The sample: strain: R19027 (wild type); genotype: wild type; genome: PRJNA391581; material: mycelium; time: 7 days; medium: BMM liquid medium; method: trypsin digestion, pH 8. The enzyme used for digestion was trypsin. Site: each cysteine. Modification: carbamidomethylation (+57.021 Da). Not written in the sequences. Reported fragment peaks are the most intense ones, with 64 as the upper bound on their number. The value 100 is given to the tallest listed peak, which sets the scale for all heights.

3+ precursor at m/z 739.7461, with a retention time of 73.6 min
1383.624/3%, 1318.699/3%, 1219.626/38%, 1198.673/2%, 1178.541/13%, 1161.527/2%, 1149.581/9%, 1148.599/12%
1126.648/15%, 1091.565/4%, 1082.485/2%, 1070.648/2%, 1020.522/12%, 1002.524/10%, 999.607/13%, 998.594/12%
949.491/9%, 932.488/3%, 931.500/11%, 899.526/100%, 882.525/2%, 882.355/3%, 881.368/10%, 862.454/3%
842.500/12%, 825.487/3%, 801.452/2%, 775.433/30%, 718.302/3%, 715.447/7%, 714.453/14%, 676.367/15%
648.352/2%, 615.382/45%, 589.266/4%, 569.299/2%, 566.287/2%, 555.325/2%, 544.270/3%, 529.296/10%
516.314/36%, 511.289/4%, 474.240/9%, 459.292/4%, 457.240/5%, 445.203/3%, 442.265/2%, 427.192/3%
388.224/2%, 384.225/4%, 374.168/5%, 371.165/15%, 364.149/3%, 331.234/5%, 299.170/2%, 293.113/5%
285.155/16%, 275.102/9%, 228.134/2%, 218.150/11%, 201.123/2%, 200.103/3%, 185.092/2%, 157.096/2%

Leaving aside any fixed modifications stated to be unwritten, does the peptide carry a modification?
No, there is none to report.

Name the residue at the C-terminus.
Lysine, symbol K.

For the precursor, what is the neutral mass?
The neutral mass is 2216.216 Da, from (m/z − 1.00728) × 3.

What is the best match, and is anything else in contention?
KGETIFVSSAAGAVGQVVGQIAK, 99%

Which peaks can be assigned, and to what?
157.096 = int(VG); 200.103 = int(AAG); 201.123 = y2-NH3+; 218.150 = y2+; 228.134 = int(QV); 285.155 = int(VGQ); 299.170 = int(GQI); 331.234 = y3+; 384.225 = int(VGQV); 388.224 = b7++; 442.265 = y4-NH3+; 459.292 = y4+; 511.289 = b5-H2O+; 516.314 = y5+; 529.296 = b5+; 555.325 = y12-NH3++; 566.287 = b12-NH3++; 615.382 = y6+; 676.367 = b6+; 714.453 = y7+; 775.433 = b7+; 825.487 = y8-NH3+; 842.500 = y8+; 862.454 = b8+; 899.526 = y9+; 931.500 = b9-H2O+; 932.488 = b9-NH3+; 949.491 = b9+; 998.594 = y10+; 1002.524 = b10-H2O+; 1020.522 = b10+; 1091.565 = b11+; 1126.648 = y12+; 1148.599 = b12+; 1219.626 = b13+; 1318.699 = b14+

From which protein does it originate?
Dehydrogenase FUB6 (SMACR_05844, A0A8S8ZIN7), residues 160 to 182.